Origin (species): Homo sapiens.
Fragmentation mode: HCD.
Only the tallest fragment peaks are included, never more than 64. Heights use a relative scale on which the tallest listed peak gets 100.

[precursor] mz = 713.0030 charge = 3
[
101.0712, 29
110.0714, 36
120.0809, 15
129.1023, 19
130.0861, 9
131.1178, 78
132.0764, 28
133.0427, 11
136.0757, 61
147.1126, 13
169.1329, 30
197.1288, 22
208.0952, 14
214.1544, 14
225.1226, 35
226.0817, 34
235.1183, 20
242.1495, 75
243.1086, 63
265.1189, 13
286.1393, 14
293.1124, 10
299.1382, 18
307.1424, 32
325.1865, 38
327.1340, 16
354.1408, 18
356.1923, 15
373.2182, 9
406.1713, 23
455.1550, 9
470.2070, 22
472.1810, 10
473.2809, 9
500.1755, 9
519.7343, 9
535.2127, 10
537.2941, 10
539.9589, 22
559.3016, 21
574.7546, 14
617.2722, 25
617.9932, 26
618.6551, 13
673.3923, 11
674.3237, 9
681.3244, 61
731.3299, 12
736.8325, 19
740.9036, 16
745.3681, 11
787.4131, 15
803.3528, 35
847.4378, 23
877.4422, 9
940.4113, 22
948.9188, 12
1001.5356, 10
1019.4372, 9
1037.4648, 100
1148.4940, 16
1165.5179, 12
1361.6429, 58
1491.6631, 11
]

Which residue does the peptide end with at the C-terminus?
K = lysine.

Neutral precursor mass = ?
Neutral mass: 2135.987 Da; formula: (m/z − 1.00728) × 3.

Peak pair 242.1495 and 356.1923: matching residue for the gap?
gap=114.0428; residue=asparagine (N); residue mass=114.0429

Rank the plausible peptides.
LQNQYEPVQPHWFYC[Carbamidomethyl]K
Estimated confidence: almost certain

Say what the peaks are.
147.1126 is y1, 307.1424 is y2, 470.2070 is y3, 617.2722 is y4, 803.3528 is y5, 940.4113 is y6, 1037.4648 is y7, 1165.5179 is y8, 1361.6429 is y10, 681.3244 is y10 2+, 242.1495 is b2, 356.1923 is b3, 129.1023 is y1-H2O, 130.0861 is y1-NH3, 1148.4940 is y8-NH3, 574.7546 is y8-NH3 2+, 225.1226 is b2-NH3, 214.1544 is a2, 169.1329 is PV-CO internal, 197.1288 is PV internal, 235.1183 is PH internal, 243.1086 is QN internal, 265.1189 is YE-CO internal, 293.1124 is YE internal, 325.1865 is PVQ internal, 406.1713 is NQY internal, 535.2127 is NQYE internal, 559.3016 is PVQPH internal, 731.3299 is PHWFY internal, 101.0712 is Imm-Q, 110.0714 is Imm-H, 120.0809 is Imm-F, 133.0427 is Imm-C(cam), 136.0757 is Imm-Y

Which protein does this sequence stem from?
SEC23-interacting protein (SEC23IP, Q9Y6Y8), residues 262 to 277.

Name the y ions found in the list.
y1, y2, y3, y4, y5, y6, y7, y8 and y10.